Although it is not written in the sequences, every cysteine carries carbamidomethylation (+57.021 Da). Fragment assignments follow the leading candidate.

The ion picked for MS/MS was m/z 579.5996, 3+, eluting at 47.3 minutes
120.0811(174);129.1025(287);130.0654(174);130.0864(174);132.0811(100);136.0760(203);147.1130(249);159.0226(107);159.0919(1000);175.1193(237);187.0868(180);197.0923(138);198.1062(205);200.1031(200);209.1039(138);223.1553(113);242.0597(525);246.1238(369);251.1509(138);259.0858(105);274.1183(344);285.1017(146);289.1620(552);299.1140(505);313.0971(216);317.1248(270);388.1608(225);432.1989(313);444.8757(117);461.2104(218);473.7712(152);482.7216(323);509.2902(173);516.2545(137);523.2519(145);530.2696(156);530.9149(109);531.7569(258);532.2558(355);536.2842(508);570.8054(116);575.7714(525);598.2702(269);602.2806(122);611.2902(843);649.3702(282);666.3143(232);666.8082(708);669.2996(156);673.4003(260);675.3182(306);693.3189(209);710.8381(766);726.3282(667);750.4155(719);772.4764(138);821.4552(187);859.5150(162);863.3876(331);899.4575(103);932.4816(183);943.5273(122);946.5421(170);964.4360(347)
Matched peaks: 159.0919 is imm W | 611.2902 is y13++ | 710.8381 is y15++ | 666.8082 is y14-NH3++ | 726.3282 is y8 | 289.1620 is y3 | 575.7714 is y12++ | 299.1140 is b2-H2O | 532.2558 is y11++ | 964.4360 is y10 | 863.3876 is y9 | 482.7216 is y10++ | 432.1989 is y9++ | 675.3182 is y14++ | 317.1248 is b2 | 598.2702 is y6 | 175.1193 is y1 | 666.3143 is y14-H2O++ | 388.1608 is b3 | 461.2104 is y5 | 200.1031 is int(AQ) | 523.2519 is y11-H2O++ | 209.1039 is int(AH) | 602.2806 is y13-H2O++
Call: (+43.01)-SWAQASVTHGAHGDGGR (0.99)
PTMs: carbamylation on the N-terminus; Monoisotopic mass: 1735.7775 Da; Error: -0.3 ppm; Matched intensity: 53%; Bonds covered: 12 of 16; Protein match: Protein PRRC2A (PRRC2A, P48634); Protein positions: 141-157; Neutral mass: 1735.777 Da; Order not fixed by the main ion series: S1-W2, G10-A11, G13-D14

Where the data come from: Organism: Homo sapiens. Proteins were digested with trypsin. Ions fragmented via HCD.